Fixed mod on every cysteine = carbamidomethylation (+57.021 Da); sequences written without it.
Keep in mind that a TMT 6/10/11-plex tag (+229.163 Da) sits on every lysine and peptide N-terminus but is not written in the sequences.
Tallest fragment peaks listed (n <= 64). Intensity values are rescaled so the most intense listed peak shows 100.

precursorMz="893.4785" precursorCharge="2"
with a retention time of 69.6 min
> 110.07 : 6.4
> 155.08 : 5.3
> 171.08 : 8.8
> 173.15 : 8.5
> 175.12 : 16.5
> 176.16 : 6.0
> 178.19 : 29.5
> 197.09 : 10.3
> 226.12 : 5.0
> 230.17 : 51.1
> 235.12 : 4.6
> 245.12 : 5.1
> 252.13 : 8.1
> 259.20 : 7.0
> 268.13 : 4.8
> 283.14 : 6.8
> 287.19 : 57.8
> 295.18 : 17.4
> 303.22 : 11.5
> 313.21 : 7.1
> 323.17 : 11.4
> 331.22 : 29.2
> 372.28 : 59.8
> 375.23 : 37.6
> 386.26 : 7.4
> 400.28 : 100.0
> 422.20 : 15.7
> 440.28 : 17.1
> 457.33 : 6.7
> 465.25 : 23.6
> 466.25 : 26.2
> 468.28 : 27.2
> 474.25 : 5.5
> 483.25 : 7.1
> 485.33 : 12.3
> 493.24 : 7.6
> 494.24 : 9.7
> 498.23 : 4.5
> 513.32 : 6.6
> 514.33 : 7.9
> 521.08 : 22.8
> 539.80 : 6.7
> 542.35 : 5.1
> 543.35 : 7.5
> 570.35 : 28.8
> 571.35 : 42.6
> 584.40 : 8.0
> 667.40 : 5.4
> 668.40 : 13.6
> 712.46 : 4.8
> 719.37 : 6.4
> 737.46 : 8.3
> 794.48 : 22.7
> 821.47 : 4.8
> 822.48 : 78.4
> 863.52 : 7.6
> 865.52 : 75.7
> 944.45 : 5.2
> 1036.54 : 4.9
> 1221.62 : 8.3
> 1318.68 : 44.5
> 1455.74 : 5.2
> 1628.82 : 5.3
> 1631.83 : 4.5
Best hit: THPGQSQLFADLSR
Posterior probability: 99%
PTMs: only the fixed ones
Elemental formula: C75[13C]4H125N22[15N]O24
Calculated mass: 1784.9372 Da
Precursor mass error: +2.9 ppm
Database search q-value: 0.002
Source protein: Amine oxidase [copper-containing] 3 (AOC3, Q16853)
Organism: Homo sapiens
Measured neutral mass: 1784.942 Da
Peptide ends: one end was not made by the enzyme
Residues whose order the peaks leave open: G4-Q5, S6-Q7, F9-D11, L12-S13
Assigned peaks:
> 110.07 : 6.4 [imm. H]
> 155.08 : 5.3 [n/a]
> 171.08 : 8.8 [n/a]
> 173.15 : 8.5 [n/a]
> 175.12 : 16.5 [y1]
> 176.16 : 6.0 [n/a]
> 178.19 : 29.5 [n/a]
> 197.09 : 10.3 [n/a]
> 226.12 : 5.0 [n/a]
> 230.17 : 51.1 [cleaved tag]
> 235.12 : 4.6 [n/a]
> 245.12 : 5.1 [y2-NH3]
> 252.13 : 8.1 [n/a]
> 259.20 : 7.0 [n/a]
> 268.13 : 4.8 [n/a]
> 283.14 : 6.8 [internal PGQ]
> 287.19 : 57.8 [n/a]
> 295.18 : 17.4 [n/a]
> 303.22 : 11.5 [a1]
> 313.21 : 7.1 [n/a]
> 323.17 : 11.4 [n/a]
> 331.22 : 29.2 [b1]
> 372.28 : 59.8 [n/a]
> 375.23 : 37.6 [y3]
> 386.26 : 7.4 [n/a]
> 400.28 : 100.0 [n/a]
> 422.20 : 15.7 [n/a]
> 440.28 : 17.1 [a2]
> 457.33 : 6.7 [n/a]
> 465.25 : 23.6 [n/a]
> 466.25 : 26.2 [y8-H2O++]
> 468.28 : 27.2 [b2]
> 474.25 : 5.5 [b7-H2O++]
> 483.25 : 7.1 [b7++]
> 485.33 : 12.3 [n/a]
> 493.24 : 7.6 [n/a]
> 494.24 : 9.7 [n/a]
> 498.23 : 4.5 [internal PGQSQ]
> 513.32 : 6.6 [n/a]
> 514.33 : 7.9 [n/a]
> 521.08 : 22.8 [n/a]
> 539.80 : 6.7 [b8++]
> 542.35 : 5.1 [n/a]
> 543.35 : 7.5 [n/a]
> 570.35 : 28.8 [n/a]
> 571.35 : 42.6 [n/a]
> 584.40 : 8.0 [n/a]
> 667.40 : 5.4 [n/a]
> 668.40 : 13.6 [n/a]
> 712.46 : 4.8 [n/a]
> 719.37 : 6.4 [y13-H2O++]
> 737.46 : 8.3 [n/a]
> 794.48 : 22.7 [n/a]
> 821.47 : 4.8 [n/a]
> 822.48 : 78.4 [n/a]
> 863.52 : 7.6 [n/a]
> 865.52 : 75.7 [n/a]
> 944.45 : 5.2 [n/a]
> 1036.54 : 4.9 [y9]
> 1221.62 : 8.3 [y11]
> 1318.68 : 44.5 [y12]
> 1455.74 : 5.2 [y13]
> 1628.82 : 5.3 [n/a]
> 1631.83 : 4.5 [n/a]

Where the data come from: Origin (species): Homo sapiens. Proteins were subjected to digestion with trypsin. How were the spectra acquired? On Q Exactive, using HCD.